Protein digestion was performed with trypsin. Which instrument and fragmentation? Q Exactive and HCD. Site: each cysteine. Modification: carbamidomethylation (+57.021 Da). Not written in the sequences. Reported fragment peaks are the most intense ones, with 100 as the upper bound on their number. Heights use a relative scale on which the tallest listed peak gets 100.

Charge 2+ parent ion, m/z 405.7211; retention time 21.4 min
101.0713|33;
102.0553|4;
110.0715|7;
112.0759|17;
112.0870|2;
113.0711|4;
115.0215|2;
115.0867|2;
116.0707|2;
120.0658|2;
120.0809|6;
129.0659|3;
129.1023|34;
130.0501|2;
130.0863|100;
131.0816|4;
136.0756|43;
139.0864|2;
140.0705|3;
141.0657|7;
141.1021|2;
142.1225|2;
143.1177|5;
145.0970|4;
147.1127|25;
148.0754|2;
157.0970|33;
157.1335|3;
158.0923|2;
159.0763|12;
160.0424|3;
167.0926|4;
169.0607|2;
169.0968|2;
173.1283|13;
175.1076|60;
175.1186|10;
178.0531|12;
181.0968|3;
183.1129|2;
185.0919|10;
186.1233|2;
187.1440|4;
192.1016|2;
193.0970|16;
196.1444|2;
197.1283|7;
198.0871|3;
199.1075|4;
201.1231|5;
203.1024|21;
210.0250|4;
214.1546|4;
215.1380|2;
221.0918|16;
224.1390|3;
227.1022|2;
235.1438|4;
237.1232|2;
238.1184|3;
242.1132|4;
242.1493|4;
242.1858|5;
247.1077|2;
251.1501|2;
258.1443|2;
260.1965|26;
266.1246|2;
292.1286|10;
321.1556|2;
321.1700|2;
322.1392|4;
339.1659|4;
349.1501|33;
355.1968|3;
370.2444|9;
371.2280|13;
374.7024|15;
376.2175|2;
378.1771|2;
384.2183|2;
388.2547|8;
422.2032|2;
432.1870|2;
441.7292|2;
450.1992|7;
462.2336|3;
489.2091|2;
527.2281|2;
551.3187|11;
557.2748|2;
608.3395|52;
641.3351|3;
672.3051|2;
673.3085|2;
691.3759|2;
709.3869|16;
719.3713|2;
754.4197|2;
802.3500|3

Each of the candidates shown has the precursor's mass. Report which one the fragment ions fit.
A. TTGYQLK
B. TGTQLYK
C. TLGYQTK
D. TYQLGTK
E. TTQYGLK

Chosen: A (TTGYQLK). Counting the matched b and y ions gives 8 for A, 5 for B, 5 for C, 3 for D and 6 for E.

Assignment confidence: 0.99
Peak assignments: 147.1127 = y1, 260.1965 = y2, 388.2547 = y3, 551.3187 = y4, 608.3395 = y5, 709.3869 = y6, 355.1968 = y6(2+), 203.1024 = b2, 129.1023 = y1-H2O, 130.0863 = y1-NH3, 242.1858 = y2-H2O, 370.2444 = y3-H2O, 371.2280 = y3-NH3, 691.3759 = y6-H2O, 185.0919 = b2-H2O, 242.1132 = b3-H2O, 175.1076 = a2, 131.0816 = TG-CO internal, 141.0657 = TG-H2O internal, 159.0763 = TG internal, 193.0970 = GY-CO internal, 214.1546 = QL-CO internal, 221.0918 = GY internal, 242.1493 = QL internal, 292.1286 = YQ internal, 322.1392 = TGY internal, 349.1501 = GYQ internal, 450.1992 = TGYQ internal, 462.2336 = GYQL internal, 101.0713 = imm. Q, 136.0756 = imm. Y